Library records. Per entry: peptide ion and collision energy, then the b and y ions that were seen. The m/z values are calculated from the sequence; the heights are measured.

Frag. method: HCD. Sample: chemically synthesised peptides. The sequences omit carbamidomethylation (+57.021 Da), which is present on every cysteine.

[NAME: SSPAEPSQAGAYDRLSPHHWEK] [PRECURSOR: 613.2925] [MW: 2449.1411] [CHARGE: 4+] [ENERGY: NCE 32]
| mass/charge | RA | ion |
| ----- | ----- | ----- |
| 147.113 | 14 | y1 |
| 175.071 | 3 | b2 |
| 276.155 | 4 | y2 |
| 300.150 | 5 | y4(2+) |
| 462.235 | 15 | y3 |
| 532.595 | 7 | y13(3+) |
| 595.315 | 8 | y9(2+) |
| 599.294 | 11 | y4 |
| 660.322 | 100 | y17(3+) |
| 734.360 | 11 | y11(2+) |
| 759.366 | 8 | y20(3+) |
| 769.879 | 11 | y12(2+) |
| 798.389 | 44 | y13(2+) |
| 833.405 | 9 | y6 |
| 833.908 | 47 | y14(2+) |
| 897.937 | 29 | y15(2+) |
| 926.435 | 4 | b18(2+) |
| 941.453 | 46 | y16(2+) |
| 989.980 | 31 | y17(2+) |
END

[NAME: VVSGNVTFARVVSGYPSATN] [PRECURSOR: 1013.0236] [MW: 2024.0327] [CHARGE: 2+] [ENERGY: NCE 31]
| mass/charge | RA | ion |
| ----- | ----- | ----- |
| 133.061 | 7 | y1 |
| 199.144 | 7 | b2 |
| 234.108 | 13 | y2 |
| 286.176 | 1 | b3 |
| 305.146 | 5 | y3 |
| 343.198 | 1 | b4 |
| 392.178 | 1 | y4 |
| 457.241 | 9 | b5 |
| 489.230 | 100 | y5 |
| 556.309 | 6 | b6 |
| 652.294 | 6 | y6 |
| 657.357 | 1 | b7 |
| 709.315 | 3 | y7 |
| 796.347 | 6 | y8 |
| 804.425 | 1 | b8 |
| 1031.563 | 8 | b10 |
| 1130.632 | 6 | b11 |
| 1150.585 | 4 | y11 |
| 1221.622 | 5 | y12 |
| 1229.700 | 20 | b12 |
| 1316.732 | 10 | b13 |
| 1368.691 | 4 | y13 |
| 1373.754 | 7 | b14 |
| 1469.738 | 7 | y14 |
| 1536.817 | 40 | b15 |
END

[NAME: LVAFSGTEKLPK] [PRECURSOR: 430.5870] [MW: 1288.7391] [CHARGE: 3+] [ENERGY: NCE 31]
| mass/charge | RA | ion |
| ----- | ----- | ----- |
| 147.113 | 30 | y1 |
| 213.160 | 48 | b2 |
| 244.166 | 57 | y2 |
| 357.250 | 12 | y3 |
| 386.732 | 8 | y7(2+) |
| 430.248 | 100 | y8(2+) |
| 485.345 | 6 | y4 |
| 503.782 | 55 | y9(2+) |
| 539.301 | 86 | y10(2+) |
| 588.835 | 20 | y11(2+) |
| 614.387 | 11 | y5 |
| 715.435 | 13 | y6 |
| 772.456 | 38 | y7 |
| 859.488 | 96 | y8 |
END

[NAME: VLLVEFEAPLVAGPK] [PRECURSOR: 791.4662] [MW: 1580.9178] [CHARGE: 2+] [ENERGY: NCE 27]
| mass/charge | RA | ion |
| ----- | ----- | ----- |
| 147.113 | 11 | y1 |
| 213.160 | 95 | b2 |
| 301.187 | 10 | y3 |
| 326.244 | 99 | b3 |
| 372.224 | 13 | y4 |
| 425.312 | 19 | b4 |
| 471.293 | 6 | y5 |
| 554.355 | 14 | b5 |
| 681.429 | 50 | y7 |
| 685.390 | 6 | y13(2+) |
| 701.423 | 7 | b6 |
| 752.466 | 47 | y8 |
| 881.509 | 60 | y9 |
| 1028.578 | 79 | y10 |
| 1157.620 | 100 | y11 |
| 1256.688 | 46 | y12 |
| 1369.773 | 17 | y13 |
END

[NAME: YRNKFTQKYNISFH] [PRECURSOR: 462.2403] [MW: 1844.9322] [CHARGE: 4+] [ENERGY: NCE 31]
| mass/charge | RA | ion |
| ----- | ----- | ----- |
| 156.077 | 100 | y1 |
| 195.592 | 1 | y3(2+) |
| 252.134 | 2 | y4(2+) |
| 281.658 | 6 | b4(2+) |
| 303.145 | 30 | y2 |
| 320.172 | 8 | b2 |
| 355.193 | 30 | b5(2+) |
| 356.198 | 3 | b8(3+) |
| 379.861 | 1 | y9(3+) |
| 390.177 | 56 | y3 |
| 390.687 | 2 | y6(2+) |
| 405.716 | 4 | b6(2+) |
| 410.552 | 4 | b9(3+) |
| 428.884 | 2 | y10(3+) |
| 434.215 | 10 | b3 |
| 448.567 | 4 | b10(3+) |
| 454.735 | 8 | y7(2+) |
| 469.746 | 4 | b7(2+) |
| 471.582 | 8 | y11(3+) |
| 486.261 | 2 | b11(3+) |
| 503.261 | 21 | y4 |
| 515.272 | 2 | b12(3+) |
| 518.764 | 4 | y8(2+) |
| 533.793 | 16 | b8(2+) |
| 561.630 | 1 | y13(3+) |
| 562.310 | 34 | b4 |
| 569.288 | 26 | y9(2+) |
| 615.325 | 17 | b9(2+) |
| 617.304 | 14 | y5 |
| 642.822 | 8 | y10(2+) |
| 672.346 | 12 | b10(2+) |
| 706.870 | 1 | y11(2+) |
| 709.378 | 3 | b5 |
| 728.888 | 1 | b11(2+) |
| 763.891 | 2 | y12(2+) |
| 772.404 | 3 | b12(2+) |
| 780.367 | 10 | y6 |
| 810.426 | 1 | b6 |
| 908.462 | 8 | y7 |
| 938.484 | 3 | b7 |
END

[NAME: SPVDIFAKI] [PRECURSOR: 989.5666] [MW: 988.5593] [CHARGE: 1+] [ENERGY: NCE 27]
| mass/charge | RA | ion |
| ----- | ----- | ----- |
| 399.187 | 72 | b4 |
| 478.302 | 47 | y4 |
| 512.271 | 100 | b5 |
| 659.340 | 88 | b6 |
| 730.377 | 61 | b7 |
| 858.472 | 55 | b8 |
END

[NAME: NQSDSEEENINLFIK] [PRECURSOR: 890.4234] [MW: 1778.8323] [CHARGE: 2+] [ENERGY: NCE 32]
| mass/charge | RA | ion |
| ----- | ----- | ----- |
| 147.113 | 31 | y1 |
| 243.109 | 100 | b2 |
| 260.197 | 32 | y2 |
| 330.141 | 17 | b3 |
| 407.265 | 48 | y3 |
| 445.168 | 8 | b4 |
| 520.349 | 29 | y4 |
| 532.200 | 4 | b5 |
| 634.392 | 60 | y5 |
| 661.242 | 3 | b6 |
| 668.343 | 1 | y11(2+) |
| 747.476 | 17 | y6 |
| 790.285 | 3 | b7 |
| 861.519 | 29 | y7 |
| 919.328 | 3 | b8 |
| 990.562 | 33 | y8 |
| 1033.370 | 5 | b9 |
| 1119.604 | 42 | y9 |
| 1146.455 | 4 | b10 |
| 1248.647 | 20 | y10 |
| 1260.497 | 4 | b11 |
| 1335.679 | 32 | y11 |
| 1373.582 | 2 | b12 |
| 1450.706 | 25 | y12 |
| 1537.738 | 57 | y13 |
END

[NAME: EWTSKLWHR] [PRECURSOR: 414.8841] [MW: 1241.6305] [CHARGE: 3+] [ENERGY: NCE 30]
| mass/charge | RA | ion |
| ----- | ----- | ----- |
| 156.593 | 4 | y2(2+) |
| 175.119 | 43 | y1 |
| 249.632 | 3 | y3(2+) |
| 306.174 | 5 | y4(2+) |
| 312.178 | 54 | y2 |
| 370.222 | 42 | y5(2+) |
| 413.738 | 63 | y6(2+) |
| 464.262 | 100 | y7(2+) |
| 498.257 | 97 | y3 |
| 534.767 | 1 | b8(2+) |
| 557.301 | 4 | y8(2+) |
| 611.341 | 99 | y4 |
| 739.436 | 22 | y5 |
| 826.468 | 6 | y6 |
END

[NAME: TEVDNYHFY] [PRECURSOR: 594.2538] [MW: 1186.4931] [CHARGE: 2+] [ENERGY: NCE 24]
| mass/charge | RA | ion |
| ----- | ----- | ----- |
| 182.081 | 3 | y1 |
| 231.098 | 96 | b2 |
| 329.150 | 6 | y2 |
| 330.166 | 12 | b3 |
| 429.674 | 1 | y6(2+) |
| 430.183 | 1 | b7(2+) |
| 445.193 | 4 | b4 |
| 466.208 | 9 | y3 |
| 479.209 | 9 | y7(2+) |
| 503.717 | 4 | b8(2+) |
| 543.730 | 3 | y8(2+) |
| 559.236 | 2 | b5 |
| 629.272 | 10 | y4 |
| 722.299 | 1 | b6 |
| 743.315 | 10 | y5 |
| 858.342 | 43 | y6 |
| 859.358 | 16 | b7 |
| 957.410 | 100 | y7 |
| 1006.427 | 1 | b8 |
| 1086.453 | 4 | y8 |
END

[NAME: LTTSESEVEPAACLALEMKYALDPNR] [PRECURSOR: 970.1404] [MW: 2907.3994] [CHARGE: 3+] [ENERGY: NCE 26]
| mass/charge | RA | ion |
| ----- | ----- | ----- |
| 175.119 | 5 | y1 |
| 215.139 | 9 | b2 |
| 386.215 | 41 | y3 |
| 532.261 | 7 | b5 |
| 614.326 | 3 | y5 |
| 619.293 | 4 | b6 |
| 685.363 | 4 | y6 |
| 748.336 | 4 | b7 |
| 767.408 | 4 | y13(2+) |
| 847.404 | 8 | b8 |
| 847.424 | 8 | y14(2+) |
| 848.426 | 9 | y7 |
| 882.942 | 5 | y15(2+) |
| 966.987 | 100 | y17(2+) |
| 976.447 | 7 | b9 |
| 1031.508 | 57 | y18(2+) |
| 1081.043 | 40 | y19(2+) |
| 1107.562 | 5 | y9 |
| 1145.564 | 23 | y20(2+) |
| 1189.080 | 45 | y21(2+) |
| 1204.590 | 14 | b22(2+) |
| 1236.604 | 6 | y10 |
| 1253.601 | 16 | y22(2+) |
| 1297.117 | 14 | y23(2+) |
| 1347.641 | 8 | y24(2+) |
| 1420.725 | 4 | y12 |
END

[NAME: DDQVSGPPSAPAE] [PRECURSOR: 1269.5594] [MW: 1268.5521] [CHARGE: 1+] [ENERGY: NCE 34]
| mass/charge | RA | ion |
| ----- | ----- | ----- |
| 148.060 | 1 | y1 |
| 219.098 | 2 | y2 |
| 231.061 | 3 | b2 |
| 316.150 | 36 | y3 |
| 359.120 | 20 | b3 |
| 387.187 | 8 | y4 |
| 458.188 | 8 | b4 |
| 545.220 | 4 | b5 |
| 571.272 | 9 | y6 |
| 602.242 | 4 | b6 |
| 668.325 | 100 | y7 |
| 699.294 | 5 | b7 |
| 725.346 | 11 | y8 |
| 796.347 | 2 | b8 |
| 812.378 | 2 | y9 |
| 883.379 | 3 | b9 |
| 954.416 | 4 | b10 |
END